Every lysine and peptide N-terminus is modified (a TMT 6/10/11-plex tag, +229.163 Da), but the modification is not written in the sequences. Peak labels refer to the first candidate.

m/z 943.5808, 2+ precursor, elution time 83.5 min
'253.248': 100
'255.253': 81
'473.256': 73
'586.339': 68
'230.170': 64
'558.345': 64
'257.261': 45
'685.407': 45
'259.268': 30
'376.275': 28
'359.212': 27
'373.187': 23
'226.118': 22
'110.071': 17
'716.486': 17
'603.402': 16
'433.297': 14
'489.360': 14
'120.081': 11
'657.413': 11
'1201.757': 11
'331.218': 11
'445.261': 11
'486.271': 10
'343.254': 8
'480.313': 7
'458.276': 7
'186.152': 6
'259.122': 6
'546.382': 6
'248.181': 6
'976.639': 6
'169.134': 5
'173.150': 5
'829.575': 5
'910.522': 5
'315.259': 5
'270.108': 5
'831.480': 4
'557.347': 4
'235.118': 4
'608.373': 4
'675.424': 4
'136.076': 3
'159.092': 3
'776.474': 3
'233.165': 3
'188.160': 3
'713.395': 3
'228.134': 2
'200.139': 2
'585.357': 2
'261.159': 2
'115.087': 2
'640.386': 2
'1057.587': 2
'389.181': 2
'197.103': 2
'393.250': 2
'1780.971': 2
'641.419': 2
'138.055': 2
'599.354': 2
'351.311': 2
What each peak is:
| m/z | ion |
|---|---|
| 376.275 | y1 +K |
| 489.360 | y2 +L |
| 603.402 | y3 +N |
| 716.486 | y4 +L |
| 829.575 | y5 +I |
| 976.639 | y6 +F |
| 1201.757 | y8 +PQ |
| 359.212 | b1 +E |
| 473.256 | b2 +N |
| 586.339 | b3 +I |
| 685.407 | b4 +V |
| 910.522 | b6 +PQ |
| 1057.587 | b7 +F |
| 480.313 | y6-NH3 2+ |
| 331.218 | a1 |
| 445.261 | a2 |
| 558.345 | a3 |
| 657.413 | a4 |
| 200.139 | internal NI-CO |
| 226.118 | internal PQ |
| 228.134 | internal NI |
| 233.165 | internal FI-CO |
| 261.159 | internal FI |
| 373.187 | internal PQF |
| 486.271 | internal PQFI |
| 599.354 | internal PQFIL |
| 713.395 | internal PQFILN |
| 120.081 | immonium F |
| 230.170 | intact tag |
Best match: ENIVPQFILNLK 99%
Modified residues: only the fixed ones | Calculated monoisotopic mass: 1885.1443 Da | Bond coverage: 10 of 11 | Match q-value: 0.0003

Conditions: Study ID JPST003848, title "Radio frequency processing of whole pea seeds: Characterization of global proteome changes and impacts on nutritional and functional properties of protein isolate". Derived from Lathyrus oleraceus subsp. oleraceus. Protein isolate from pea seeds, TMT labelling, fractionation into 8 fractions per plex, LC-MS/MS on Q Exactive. The enzyme used for digestion was trypsin. Measurements were performed with Q Exactive as the instrument.